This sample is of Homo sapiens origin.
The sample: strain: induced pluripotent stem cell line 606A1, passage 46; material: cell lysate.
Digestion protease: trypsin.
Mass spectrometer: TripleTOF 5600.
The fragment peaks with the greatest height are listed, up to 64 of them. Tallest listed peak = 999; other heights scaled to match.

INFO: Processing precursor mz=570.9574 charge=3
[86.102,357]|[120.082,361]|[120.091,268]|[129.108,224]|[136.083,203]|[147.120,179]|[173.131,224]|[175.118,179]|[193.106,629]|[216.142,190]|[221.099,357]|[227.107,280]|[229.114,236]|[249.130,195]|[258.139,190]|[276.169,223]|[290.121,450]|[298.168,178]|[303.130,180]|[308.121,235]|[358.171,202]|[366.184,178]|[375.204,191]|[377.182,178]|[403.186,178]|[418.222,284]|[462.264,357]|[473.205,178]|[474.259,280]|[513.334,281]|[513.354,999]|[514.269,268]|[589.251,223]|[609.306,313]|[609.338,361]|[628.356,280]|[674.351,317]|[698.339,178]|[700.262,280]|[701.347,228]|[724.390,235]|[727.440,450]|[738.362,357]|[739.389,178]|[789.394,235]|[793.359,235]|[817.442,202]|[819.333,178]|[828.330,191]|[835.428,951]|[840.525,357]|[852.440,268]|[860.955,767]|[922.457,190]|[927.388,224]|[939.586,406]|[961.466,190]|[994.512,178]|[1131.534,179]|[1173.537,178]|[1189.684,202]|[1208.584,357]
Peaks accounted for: 175.118 [y1 +R] | 276.169 [y2 +T] | 462.264 [y4 +SV] | 609.338 [y5 +F] | 835.428 [y7 +PE] | 418.222 [y7++] | 922.457 [y8 +S] | 698.339 [y12++] | 120.082 [imm F]
Putative IDs:
1. TTLPTFQSPEFSVTR, probability 99%
Modified residues: none
Chemical formula: C77H119N19O25
Monoisotopic mass: 1709.8625 Da
Precursor error: -7.1 ppm
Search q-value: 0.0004
Protein match: Sorting nexin-5 (SNX5, Q9Y5X3)
Protein positions: 53-67
Organism: Homo sapiens
Precursor neutral mass: 1709.850 Da